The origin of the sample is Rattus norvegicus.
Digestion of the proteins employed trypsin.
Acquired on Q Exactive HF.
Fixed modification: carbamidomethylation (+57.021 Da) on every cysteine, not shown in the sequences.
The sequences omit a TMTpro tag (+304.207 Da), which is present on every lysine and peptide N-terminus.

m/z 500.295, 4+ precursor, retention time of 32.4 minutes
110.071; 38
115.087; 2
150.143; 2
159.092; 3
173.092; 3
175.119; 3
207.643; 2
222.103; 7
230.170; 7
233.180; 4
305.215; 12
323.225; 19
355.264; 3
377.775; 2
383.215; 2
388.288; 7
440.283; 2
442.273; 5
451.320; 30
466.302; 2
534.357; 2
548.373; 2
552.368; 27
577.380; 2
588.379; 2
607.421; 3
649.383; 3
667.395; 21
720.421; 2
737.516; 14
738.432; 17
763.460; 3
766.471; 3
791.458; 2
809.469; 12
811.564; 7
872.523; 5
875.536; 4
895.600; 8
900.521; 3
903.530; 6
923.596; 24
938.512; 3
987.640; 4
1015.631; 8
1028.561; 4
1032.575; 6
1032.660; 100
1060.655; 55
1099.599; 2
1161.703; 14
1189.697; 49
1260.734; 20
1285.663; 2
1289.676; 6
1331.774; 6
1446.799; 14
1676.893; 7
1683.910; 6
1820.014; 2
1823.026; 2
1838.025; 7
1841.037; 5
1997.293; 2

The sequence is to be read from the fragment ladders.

Precursor m/z 500.295, charge 4+, neutral mass 1997.151 Da.

Take water plus a proton (19.018) as the start and read the y series from the C-terminus:
y1 451.320: +432.302 = K(+304.21)
y2 552.368: +101.048 = T
y3 667.395: +115.027 = D
y4 738.432: +71.037 = A
y5 809.469: +71.037 = A
y6 938.512: +129.043 = E
MH+ minus the last y ion: 1059.65 = an unread stretch

b series, N-terminal end first, starting from the mass of a proton (1.007):
b1 737.516: +736.509 = K(+304.21) with the terminal +304.21
b2 923.596: +186.080 = W
b3 1060.655: +137.059 = H
b4 1189.697: +129.042 = E
b5 1260.734: +71.037 = A
b6 1331.774: +71.040 = A
b7 1446.799: +115.025 = D
Delta (MH+ - H2O - last b): 533.35 = maybe K(+304.21) + T; order not shown

The peptide KWHEAADTK is the match, with a theoretical mass of 1997.152 Da.

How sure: 99%
Marked peaks:
mz,ion
110.07,Imm-H
159.09,Imm-W
305.22,whole tag
451.32,y1
534.36,y2-H2O
552.37,y2
649.38,y3-H2O
667.40,y3
720.42,y4-H2O
737.52,b1
738.43,y4
791.46,y5-H2O
809.47,y5
895.60,a2
923.60,b2
938.51,y6
1032.66,a3
1060.66,b3
1161.70,a4
1189.70,b4
1260.73,b5
1331.77,b6
1446.80,b7